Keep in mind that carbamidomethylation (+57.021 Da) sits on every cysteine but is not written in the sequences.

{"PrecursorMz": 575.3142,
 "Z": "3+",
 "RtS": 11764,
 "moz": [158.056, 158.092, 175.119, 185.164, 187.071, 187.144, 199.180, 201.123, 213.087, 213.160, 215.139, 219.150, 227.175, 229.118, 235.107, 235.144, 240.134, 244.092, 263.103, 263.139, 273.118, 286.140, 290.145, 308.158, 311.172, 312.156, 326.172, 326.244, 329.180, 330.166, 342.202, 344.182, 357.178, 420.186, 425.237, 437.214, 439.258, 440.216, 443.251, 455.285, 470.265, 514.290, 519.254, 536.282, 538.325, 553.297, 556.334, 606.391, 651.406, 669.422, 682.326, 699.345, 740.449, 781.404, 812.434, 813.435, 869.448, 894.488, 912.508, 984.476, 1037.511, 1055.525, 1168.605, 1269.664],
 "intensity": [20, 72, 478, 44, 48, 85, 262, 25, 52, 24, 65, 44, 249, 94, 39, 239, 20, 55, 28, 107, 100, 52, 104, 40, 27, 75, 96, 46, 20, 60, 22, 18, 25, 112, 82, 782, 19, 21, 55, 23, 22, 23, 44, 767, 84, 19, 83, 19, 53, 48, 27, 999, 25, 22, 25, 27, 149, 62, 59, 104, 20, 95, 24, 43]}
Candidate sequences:
  LLVETLADGLYVFDR: 0.99
Modified residues: none
Elemental formula: C80H126N18O24
Mass error: +0.9 ppm
Explained intensity: 93%
Bonds covered: 13 of 14
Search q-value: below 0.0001
Protein match: Cytosol aminopeptidase (pepA, O68822)
Location: 128-142
Labelled peaks:
mz,ion
158.092,y1-NH3
175.119,y1
185.164,internal LV-CO
187.071,internal AD
187.144,internal TL-CO
199.180,a2
201.123,internal VE-CO
213.160,internal LV
215.139,internal TL
227.175,b2
229.118,internal VE
235.107,internal FD-CO
235.144,internal YV-CO
244.092,internal ADG
263.103,internal FD
263.139,internal YV
273.118,y2-NH3
286.140,internal DGL
290.145,y2
312.156,internal VET-H2O
326.172,internal ETL-H2O
326.244,b3
330.166,internal VET
342.202,internal LVE
344.182,internal ETL
357.178,internal LADG
420.186,y3-NH3
437.214,y3
443.251,internal LVET
455.285,b4
519.254,y4-NH3
536.282,y4
538.325,b5-H2O
556.334,b5
651.406,b6-H2O
669.422,b6
682.326,y5-NH3
699.345,y5
740.449,b7
812.434,y6
869.448,y7
894.488,b9-H2O
912.508,b9
984.476,y8
1037.511,y9-H2O
1055.525,y9
1168.605,y10
1269.664,y11

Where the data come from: The sample comes from Pseudomonas aeruginosa PAO1. Protein digestion was performed with trypsin. Recorded on Q Exactive.